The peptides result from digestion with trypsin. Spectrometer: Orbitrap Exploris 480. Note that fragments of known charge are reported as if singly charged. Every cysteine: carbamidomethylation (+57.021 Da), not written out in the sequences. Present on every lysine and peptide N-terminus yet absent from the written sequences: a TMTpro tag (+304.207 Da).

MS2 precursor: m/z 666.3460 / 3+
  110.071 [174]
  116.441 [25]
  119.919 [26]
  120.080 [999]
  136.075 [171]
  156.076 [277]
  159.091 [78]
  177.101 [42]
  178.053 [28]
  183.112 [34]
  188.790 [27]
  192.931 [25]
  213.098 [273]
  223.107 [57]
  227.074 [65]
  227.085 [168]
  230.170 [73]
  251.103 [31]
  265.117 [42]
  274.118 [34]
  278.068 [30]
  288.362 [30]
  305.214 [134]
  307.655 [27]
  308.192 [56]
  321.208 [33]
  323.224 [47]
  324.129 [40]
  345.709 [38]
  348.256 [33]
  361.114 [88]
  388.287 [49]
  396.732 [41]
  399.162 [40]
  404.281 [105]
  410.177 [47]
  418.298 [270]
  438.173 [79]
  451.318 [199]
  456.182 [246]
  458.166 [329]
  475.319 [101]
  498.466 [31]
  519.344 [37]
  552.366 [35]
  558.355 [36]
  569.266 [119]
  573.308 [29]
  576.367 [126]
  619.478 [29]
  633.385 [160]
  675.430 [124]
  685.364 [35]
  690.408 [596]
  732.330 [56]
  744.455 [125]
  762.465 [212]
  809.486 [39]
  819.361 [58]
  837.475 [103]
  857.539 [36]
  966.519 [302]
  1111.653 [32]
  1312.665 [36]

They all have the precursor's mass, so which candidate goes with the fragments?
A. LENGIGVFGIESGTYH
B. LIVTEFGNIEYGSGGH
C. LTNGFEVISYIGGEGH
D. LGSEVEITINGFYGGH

C - LTNGFEVISYIGGEGH. For the b and y ions, the match counts are 2 for A, 5 for B, 13 for C and 4 for D.

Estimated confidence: 99%
Peaks accounted for: 110.07 immonium H, 120.08 immonium F, 136.08 immonium Y, 156.08 y1, 213.10 y2, 223.11 internal SY-CO, 251.10 internal SY, 305.21 cleaved tag, 324.13 y3-H2O, 399.16 y4, 418.30 b1, 438.17 y5-H2O, 456.18 y5, 519.34 b2, 569.27 y6, 633.39 b3, 690.41 b4, 732.33 y7, 809.49 a5, 819.36 y8, 837.48 b5, 966.52 b6